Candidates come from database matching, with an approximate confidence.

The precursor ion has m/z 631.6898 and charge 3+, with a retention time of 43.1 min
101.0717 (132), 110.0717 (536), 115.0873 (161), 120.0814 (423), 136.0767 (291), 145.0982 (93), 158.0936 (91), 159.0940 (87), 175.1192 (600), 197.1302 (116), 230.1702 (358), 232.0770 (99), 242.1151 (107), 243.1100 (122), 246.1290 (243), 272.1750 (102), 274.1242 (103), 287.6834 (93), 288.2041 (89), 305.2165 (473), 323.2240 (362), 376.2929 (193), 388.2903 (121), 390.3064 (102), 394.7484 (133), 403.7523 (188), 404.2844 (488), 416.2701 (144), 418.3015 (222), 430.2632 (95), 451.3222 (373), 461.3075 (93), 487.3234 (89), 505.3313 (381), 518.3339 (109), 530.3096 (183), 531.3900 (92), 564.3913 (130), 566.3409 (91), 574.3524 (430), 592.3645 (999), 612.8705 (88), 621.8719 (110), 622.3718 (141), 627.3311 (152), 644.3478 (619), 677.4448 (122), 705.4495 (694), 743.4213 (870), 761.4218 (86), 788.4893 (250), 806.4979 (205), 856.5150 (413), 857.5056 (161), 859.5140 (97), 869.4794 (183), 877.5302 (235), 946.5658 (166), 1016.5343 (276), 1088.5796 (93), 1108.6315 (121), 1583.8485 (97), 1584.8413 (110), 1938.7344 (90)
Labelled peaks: 101.0717 = immonium Q | 158.0936 = y1-NH3 | 175.1192 = y1 | 232.0770 = int(AC[Carbamidomethyl]) | 243.1100 = int(NQ) | 246.1290 = int(C[Carbamidomethyl]L-CO) | 274.1242 = int(C[Carbamidomethyl]L) | 288.2041 = y2 | 305.2165 = intact tag | 376.2929 = a1 | 404.2844 = b1 | 487.3234 = b2-H2O | 505.3313 = b2 | 530.3096 = y4 | 574.3524 = b3-H2O | 592.3645 = b3 | 627.3311 = y5-NH3 | 644.3478 = y5 | 705.4495 = b4 | 743.4213 = y6 | 788.4893 = b5-H2O | 806.4979 = b5 | 856.5150 = y7 | 859.5140 = b6-H2O | 877.5302 = b6 | 1016.5343 = y8
Sequence: [TMTpro]-VTSLTAC[Carbamidomethyl]LVNQNLR
ID confidence: very strong, 99%
Mods: a TMTpro tag on the N-terminus and carbamidomethylation on C7; Elemental formula: C74[13C]7H142N22[15N]2O25S; Theoretical neutral mass: 1892.0474 Da; Bonds covered: 12 of 13; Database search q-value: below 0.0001; Source protein: Thy-1 membrane glycoprotein (Thy1, P01831); Protein's organism: Mus musculus; Order not fixed by the main ion series: Q11-N12

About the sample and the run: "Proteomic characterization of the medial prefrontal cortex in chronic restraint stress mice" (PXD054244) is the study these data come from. Taxon: Mus musculus. Sample conditions: material: medial prefrontal cortex. Digestion enzyme: trypsin. Run on Orbitrap Fusion Lumos.